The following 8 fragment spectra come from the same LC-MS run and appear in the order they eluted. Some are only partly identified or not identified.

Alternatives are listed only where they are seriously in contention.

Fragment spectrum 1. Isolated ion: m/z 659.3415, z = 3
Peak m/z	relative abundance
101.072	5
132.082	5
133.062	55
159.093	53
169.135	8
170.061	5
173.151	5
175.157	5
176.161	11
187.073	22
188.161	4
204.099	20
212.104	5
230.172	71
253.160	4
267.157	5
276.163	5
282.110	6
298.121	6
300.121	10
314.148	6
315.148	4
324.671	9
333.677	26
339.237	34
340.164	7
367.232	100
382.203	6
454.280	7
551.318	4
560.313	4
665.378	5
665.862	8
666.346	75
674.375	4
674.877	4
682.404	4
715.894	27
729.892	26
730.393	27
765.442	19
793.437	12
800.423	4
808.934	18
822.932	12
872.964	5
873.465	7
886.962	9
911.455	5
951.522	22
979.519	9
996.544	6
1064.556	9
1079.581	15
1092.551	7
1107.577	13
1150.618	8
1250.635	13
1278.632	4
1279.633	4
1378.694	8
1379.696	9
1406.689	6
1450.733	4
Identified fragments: 101.07 is Imm-Q; 133.06 is y1; 159.09 is Imm-W; 187.07 is y2-17; 204.10 is y2; 212.10 is int. PN; 230.17 is tag ion; 267.16 is b3-18^2; 276.16 is b3^2; 282.11 is int. PSD-18; 300.12 is int. PSD; 314.15 is y3-18; 315.15 is int. QW; 324.67 is b4-18^2; 333.68 is b4^2; 339.24 is a1; 340.16 is int. PNQ; 367.23 is b1; 382.20 is b5^2; 454.28 is int. PVTR; 551.32 is b3; 560.31 is b8^2; 665.38 is int. PVTRPN; 665.86 is b10^2; 666.35 is b4; 729.89 is b11^2; 730.39 is b11^2+i; 822.93 is b12^2; 886.96 is b13^2
Possible sequences:
1) (+229.16)-HPSDPVTRPNQWQAN (very high, 99%)
Specificity: one end was not made by the enzyme

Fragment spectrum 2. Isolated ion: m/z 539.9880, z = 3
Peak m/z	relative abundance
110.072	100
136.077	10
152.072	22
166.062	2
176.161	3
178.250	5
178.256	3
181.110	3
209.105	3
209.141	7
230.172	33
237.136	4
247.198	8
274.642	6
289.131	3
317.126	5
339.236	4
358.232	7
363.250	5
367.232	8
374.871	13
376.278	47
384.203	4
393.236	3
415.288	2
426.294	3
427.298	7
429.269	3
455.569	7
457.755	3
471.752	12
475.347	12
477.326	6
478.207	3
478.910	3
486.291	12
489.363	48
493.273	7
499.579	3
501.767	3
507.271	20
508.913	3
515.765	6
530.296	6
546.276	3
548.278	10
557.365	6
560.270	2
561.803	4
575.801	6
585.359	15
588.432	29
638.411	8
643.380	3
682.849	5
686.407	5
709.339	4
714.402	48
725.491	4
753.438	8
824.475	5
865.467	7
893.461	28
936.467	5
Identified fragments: -
Possible sequences: no peptide assigned

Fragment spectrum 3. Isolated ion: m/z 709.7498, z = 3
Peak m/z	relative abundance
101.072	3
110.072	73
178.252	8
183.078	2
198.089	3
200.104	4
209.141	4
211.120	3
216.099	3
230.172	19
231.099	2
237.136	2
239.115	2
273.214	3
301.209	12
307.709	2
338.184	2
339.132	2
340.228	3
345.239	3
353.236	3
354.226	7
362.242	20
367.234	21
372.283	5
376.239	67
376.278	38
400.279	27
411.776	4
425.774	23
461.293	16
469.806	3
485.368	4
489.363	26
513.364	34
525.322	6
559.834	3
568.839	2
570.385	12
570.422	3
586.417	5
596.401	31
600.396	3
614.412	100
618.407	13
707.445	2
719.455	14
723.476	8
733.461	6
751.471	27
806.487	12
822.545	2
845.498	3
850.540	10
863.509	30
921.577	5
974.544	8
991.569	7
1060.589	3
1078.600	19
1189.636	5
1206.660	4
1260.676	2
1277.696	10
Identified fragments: 101.07 is Imm-Q; 110.07 is Imm-H; 198.09 is int. QS-18; 200.10 is int. AQ; 209.14 is int. HV-28; 211.12 is int. TH-28; 216.10 is int. QS; 230.17 is tag ion; 231.10 is int. TE; 237.14 is int. HV; 239.12 is int. TH; 273.21 is a1; 301.21 is b1; 338.18 is int. THV; 367.23 is b5-18^2; 372.28 is a2; 376.24 is b5^2; 376.28 is y1; 400.28 is b2; 425.77 is b6^2; 461.29 is b7^2; 485.37 is a3; 489.36 is y2; 513.36 is b3; 525.32 is b8^2; 559.83 is b9-18^2; 568.84 is b9^2; 586.42 is a4; 596.40 is b4-18; 600.40 is y3-18; 614.41 is b4; 618.41 is y3; 719.46 is y4; 723.48 is a5; 733.46 is b5-18; 751.47 is b5; 806.49 is y5; 822.55 is a6; 845.50 is y6-18; 850.54 is b6; 863.51 is y6; 921.58 is b7; 974.54 is y7-17; 991.57 is y7; 1060.59 is y8-18; 1078.60 is y8; 1189.64 is y9-17; 1206.66 is y9; 1260.68 is y10-17; 1277.70 is y10
Possible sequences:
1) (+229.16)-AVITHVAQSQGSTEIK(+229.16) (very high, 99%)
Specificity: one end was not made by the enzyme

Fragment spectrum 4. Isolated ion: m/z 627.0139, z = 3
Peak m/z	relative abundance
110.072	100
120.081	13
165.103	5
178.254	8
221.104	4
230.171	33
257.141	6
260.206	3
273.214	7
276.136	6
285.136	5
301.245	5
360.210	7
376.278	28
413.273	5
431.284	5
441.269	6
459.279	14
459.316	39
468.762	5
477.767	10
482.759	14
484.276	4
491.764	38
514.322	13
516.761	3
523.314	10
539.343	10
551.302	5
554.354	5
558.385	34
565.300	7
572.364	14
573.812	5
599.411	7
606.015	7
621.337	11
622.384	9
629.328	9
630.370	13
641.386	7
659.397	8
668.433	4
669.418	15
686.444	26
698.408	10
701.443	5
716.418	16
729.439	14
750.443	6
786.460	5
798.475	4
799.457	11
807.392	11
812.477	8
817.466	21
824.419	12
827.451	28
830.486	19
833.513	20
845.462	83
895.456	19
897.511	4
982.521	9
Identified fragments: -
Possible sequences: none found

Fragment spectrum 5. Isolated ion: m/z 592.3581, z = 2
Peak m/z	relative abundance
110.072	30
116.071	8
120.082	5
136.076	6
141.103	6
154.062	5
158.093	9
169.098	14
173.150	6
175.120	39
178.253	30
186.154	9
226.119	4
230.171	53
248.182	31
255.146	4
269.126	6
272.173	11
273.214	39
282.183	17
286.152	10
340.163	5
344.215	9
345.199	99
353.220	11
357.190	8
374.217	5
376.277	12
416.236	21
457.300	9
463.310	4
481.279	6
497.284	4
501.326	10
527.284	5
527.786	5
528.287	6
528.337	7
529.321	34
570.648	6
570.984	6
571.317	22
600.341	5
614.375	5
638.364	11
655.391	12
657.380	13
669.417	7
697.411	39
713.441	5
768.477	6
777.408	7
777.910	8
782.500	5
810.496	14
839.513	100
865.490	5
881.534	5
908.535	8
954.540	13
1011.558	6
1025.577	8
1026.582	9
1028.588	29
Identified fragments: 141.10 is int. PA-28; 158.09 is y1-17; 169.10 is int. PA; 175.12 is y1; 230.17 is tag ion; 282.18 is int. ALP; 286.15 is y2-17; 345.20 is b1; 353.22 is int. ALPA; 357.19 is y3-17; 374.22 is y3; 416.24 is b2; 481.28 is int. PALAQ; 501.33 is a3; 529.32 is b3; 638.36 is y6-17; 655.39 is y6; 669.42 is a5; 697.41 is b5; 768.48 is y7; 782.50 is a6; 810.50 is b6; 839.51 is y8; 881.53 is b7
Possible sequences:
1) (+229.16)-N(+0.98)ALPALAQR (very high, 99%)

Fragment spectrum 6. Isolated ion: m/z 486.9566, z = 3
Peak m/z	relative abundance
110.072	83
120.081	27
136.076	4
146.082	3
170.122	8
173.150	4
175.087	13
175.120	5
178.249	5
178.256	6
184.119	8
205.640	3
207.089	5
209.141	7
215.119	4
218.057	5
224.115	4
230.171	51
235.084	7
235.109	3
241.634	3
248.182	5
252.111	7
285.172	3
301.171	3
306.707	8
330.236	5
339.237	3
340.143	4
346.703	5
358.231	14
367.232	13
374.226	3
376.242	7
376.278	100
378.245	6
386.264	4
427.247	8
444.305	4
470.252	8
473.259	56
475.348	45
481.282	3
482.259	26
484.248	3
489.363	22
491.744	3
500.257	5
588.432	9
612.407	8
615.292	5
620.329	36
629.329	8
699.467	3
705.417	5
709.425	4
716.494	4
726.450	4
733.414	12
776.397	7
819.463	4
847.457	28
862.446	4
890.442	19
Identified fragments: 110.07 is Imm-H; 120.08 is Imm-F; 224.12 is int. NH-28; 230.17 is tag ion; 252.11 is int. NH; 306.71 is y3^2; 330.24 is a1; 358.23 is b1; 376.28 is y1; 473.26 is b2; 475.35 is y2; 481.28 is parent-17^3; 484.25 is b6-17^2; 612.41 is y3; 620.33 is b3; 705.42 is a4; 709.43 is y4-17; 726.45 is y4; 733.41 is b4; 819.46 is a5; 847.46 is b5
Possible sequences:
1) (+229.16)-QN(+0.98)FLNHVK(+229.16) (very high, 99%)

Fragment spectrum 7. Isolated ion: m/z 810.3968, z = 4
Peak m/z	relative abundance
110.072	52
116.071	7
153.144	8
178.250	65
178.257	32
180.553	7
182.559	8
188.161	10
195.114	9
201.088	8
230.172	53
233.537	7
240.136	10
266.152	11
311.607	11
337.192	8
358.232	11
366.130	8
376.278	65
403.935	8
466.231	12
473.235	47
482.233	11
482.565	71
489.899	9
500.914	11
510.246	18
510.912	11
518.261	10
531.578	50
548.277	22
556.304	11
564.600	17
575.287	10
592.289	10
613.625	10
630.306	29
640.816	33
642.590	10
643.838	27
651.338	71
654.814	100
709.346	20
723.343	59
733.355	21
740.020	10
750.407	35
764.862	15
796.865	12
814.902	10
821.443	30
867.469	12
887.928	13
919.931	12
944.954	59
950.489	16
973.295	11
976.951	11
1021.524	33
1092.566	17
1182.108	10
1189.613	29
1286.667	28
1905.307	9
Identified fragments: 110.07 is Imm-H; 195.11 is int. PP; 201.09 is int. AE; 230.17 is tag ion; 240.14 is int. PAA; 266.15 is int. PPA; 337.19 is int. PPAA; 376.28 is y1; 466.23 is int. PPAAE; 482.57 is b10^3; 531.58 is b11^3; 564.60 is b12^3; 613.63 is b13^3; 643.84 is y10^2; 651.34 is y3; 654.81 is b9^2; 723.34 is b10^2; 740.02 is b17^3; 750.41 is y4; 796.87 is b11^2; 821.44 is y5; 919.93 is b13^2; 950.49 is y6; 976.95 is b14^2; 1021.52 is y7; 1092.57 is y8; 1189.61 is y9; 1286.67 is y10
Possible sequences:
1) (+229.16)-IC(+57.02)RQ(-17.03)C(+57.02)GGTYHM(+15.99)VFNPPAAEAVC(+57.02)DK(+229.16) (moderate, 65%)
2) anything else (very low, 35%)

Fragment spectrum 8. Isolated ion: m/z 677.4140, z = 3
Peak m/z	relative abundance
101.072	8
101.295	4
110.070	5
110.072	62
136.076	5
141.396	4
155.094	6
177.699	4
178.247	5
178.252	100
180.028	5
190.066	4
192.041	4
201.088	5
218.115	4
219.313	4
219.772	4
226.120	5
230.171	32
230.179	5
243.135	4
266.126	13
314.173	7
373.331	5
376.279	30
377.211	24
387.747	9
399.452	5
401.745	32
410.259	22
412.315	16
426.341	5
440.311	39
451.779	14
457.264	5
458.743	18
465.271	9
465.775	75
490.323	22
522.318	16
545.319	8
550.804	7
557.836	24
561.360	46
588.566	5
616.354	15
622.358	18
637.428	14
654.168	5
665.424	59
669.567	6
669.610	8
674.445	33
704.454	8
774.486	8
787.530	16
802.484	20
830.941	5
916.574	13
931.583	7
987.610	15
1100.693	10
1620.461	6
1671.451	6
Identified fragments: 101.07 is Imm-Q; 110.07 is Imm-H; 201.09 is int. AE; 226.12 is int. PQ; 230.17 is tag ion; 243.14 is int. EI; 266.13 is int. QH; 314.17 is int. LAE; 376.28 is y1; 401.75 is b5^2; 412.32 is a2; 440.31 is b2; 457.26 is b6-17^2; 465.78 is b6^2; 490.32 is y2; 522.32 is b7^2; 557.84 is b8^2; 561.36 is y3; 622.36 is b9^2; 637.43 is a4; 665.42 is b4; 674.45 is y4; 774.49 is a5; 787.53 is y5; 802.48 is b5; 916.57 is y6; 987.61 is y7; 1100.69 is y8
Possible sequences:
1) (+229.16)-PIPQHQLAEIIANK(+229.16) (very high, 99%)

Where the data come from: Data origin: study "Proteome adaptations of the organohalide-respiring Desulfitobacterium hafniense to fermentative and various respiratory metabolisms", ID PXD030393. Organism of origin: Desulfitobacterium hafniense DCB-2. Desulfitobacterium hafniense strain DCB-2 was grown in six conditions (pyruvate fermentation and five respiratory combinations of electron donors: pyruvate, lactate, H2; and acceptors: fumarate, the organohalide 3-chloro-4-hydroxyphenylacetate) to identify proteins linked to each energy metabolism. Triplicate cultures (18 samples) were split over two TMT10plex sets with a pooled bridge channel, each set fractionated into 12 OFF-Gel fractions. Experimental condition: strain: DCB-2; material: cells; extract: OFF-Gel peptide fraction; fraction: 09. Digested with trypsin. MS/MS on Orbitrap Fusion Lumos, fragmentation by HCD.